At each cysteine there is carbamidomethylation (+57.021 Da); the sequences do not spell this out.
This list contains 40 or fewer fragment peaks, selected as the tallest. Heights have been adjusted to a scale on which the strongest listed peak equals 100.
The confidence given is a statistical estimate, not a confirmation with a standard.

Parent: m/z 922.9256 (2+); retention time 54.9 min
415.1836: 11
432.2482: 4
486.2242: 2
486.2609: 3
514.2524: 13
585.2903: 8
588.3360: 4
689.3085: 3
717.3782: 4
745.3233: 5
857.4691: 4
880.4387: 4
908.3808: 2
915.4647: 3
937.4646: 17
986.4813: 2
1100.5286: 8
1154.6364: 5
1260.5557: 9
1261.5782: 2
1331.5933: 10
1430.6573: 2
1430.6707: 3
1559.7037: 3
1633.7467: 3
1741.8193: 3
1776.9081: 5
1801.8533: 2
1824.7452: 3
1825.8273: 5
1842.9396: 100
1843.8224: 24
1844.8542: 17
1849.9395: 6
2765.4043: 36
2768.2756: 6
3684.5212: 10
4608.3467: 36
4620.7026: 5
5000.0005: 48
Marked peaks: 432.2482 = y4, 588.3360 = y6, 717.3782 = y7, 880.4387 = y8, 937.4646 = y9, 1100.5286 = y10, 1260.5557 = y11, 1331.5933 = y12, 1430.6573 = y13, 1559.7037 = y14, 415.1836 = b4, 514.2524 = b5, 585.2903 = b6, 745.3233 = b7, 908.3808 = b8
Top candidate: ADVEVACYGYEGVDAVK (0.99)
Monoisotopic mass: 1843.8298 Da; Explained intensity: 24%; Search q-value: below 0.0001

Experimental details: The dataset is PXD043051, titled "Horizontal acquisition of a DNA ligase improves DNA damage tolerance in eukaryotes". The material is from Adineta vaga. Conditions of this sample: material: whole animal soluble protein extract. Proteins were cut into peptides with trypsin. Mass spectrometer used: timsTOF Pro.